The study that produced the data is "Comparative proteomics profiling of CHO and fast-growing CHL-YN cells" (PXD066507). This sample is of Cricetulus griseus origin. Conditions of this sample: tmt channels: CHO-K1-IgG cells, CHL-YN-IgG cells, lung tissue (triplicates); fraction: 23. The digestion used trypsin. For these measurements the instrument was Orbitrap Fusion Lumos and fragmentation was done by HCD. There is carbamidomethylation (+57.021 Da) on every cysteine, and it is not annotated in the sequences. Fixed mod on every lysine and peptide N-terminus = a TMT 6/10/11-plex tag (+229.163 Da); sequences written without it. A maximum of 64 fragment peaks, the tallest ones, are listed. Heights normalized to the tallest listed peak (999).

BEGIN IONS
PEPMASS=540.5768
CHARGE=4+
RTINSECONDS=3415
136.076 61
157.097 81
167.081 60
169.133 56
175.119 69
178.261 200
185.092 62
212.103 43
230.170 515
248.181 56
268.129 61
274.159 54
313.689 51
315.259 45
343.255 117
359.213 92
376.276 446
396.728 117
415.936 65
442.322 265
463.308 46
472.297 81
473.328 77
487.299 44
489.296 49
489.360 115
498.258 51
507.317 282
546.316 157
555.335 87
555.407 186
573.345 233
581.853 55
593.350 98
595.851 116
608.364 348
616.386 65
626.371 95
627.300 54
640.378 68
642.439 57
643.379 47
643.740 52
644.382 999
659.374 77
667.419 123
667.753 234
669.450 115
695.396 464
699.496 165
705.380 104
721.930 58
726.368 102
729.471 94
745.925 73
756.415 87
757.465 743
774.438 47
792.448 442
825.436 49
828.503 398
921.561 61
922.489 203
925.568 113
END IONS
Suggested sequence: IVLNPNKPVVEWHR
ID confidence: 0.90
Modifications: only the fixed ones; Intensity explained: 20%; Cleavages seen: 11 of 13; Order taken from the database: P5-N6, W12-H13
Fragment matches: y1 175.119, y3 498.258, y4 627.300, y5 726.368, y6 825.436, y7 922.489, y8^2 640.378, y10^2 745.925, b1 343.255, b2 442.322, b3 555.407, b4 669.450, a1 315.259, cleaved tag 230.170
Probable co-eluting peptide: EITALAPSTMK (3+), giving y1 376.276, b2 472.297, y2 507.317, b3 573.345, y3 608.364, b4 644.382, y4 695.396, b5 757.465, y5 792.448, b6 828.503